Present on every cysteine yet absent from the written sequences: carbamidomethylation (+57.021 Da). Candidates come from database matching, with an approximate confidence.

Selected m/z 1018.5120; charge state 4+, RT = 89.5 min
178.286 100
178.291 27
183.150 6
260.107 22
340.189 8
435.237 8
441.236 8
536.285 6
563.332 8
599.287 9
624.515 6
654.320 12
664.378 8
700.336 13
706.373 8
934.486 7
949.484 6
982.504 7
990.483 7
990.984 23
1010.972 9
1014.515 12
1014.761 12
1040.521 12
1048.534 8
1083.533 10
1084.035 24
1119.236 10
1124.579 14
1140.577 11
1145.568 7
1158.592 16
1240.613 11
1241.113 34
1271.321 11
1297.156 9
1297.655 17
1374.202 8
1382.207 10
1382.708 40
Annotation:
y4 563.332
y5 +T 664.378
y16 2+ 990.984
y17 2+ +V 1040.521
y18 2+ +S 1084.035
y19 2+ +L 1140.577
y21 2+ +NS 1241.113
y22 2+ +I 1297.655
y24 2+ +GL 1382.708
y30 3+ 1124.579
y34 3+ 1271.321
b2 +VC 260.107
b5 +PIE 599.287
b6 +T 700.336
y24-NH3 2+ 1374.202
PIE internal 340.189
PIET internal 441.236
Proposed sequence: VCPIETPEGPNIGLINSLSVYAQTN(deam)EYGFLETPYRK
Assignment confidence: 55%
Other contenders: VCPIETPEGPNIGLINSLSVYAQ(deam)TNEYGFLETPYRK [20%]; none of these [25%]
Too few site-determining ions to place the modification firmly.
Neutral mass: 4070.019 Da

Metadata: The sample originates from Escherichia coli. Experimental condition: fraction: peptide SEC fraction 6. The protease used was trypsin. Data were collected with HCD fragmentation on Orbitrap Fusion Lumos.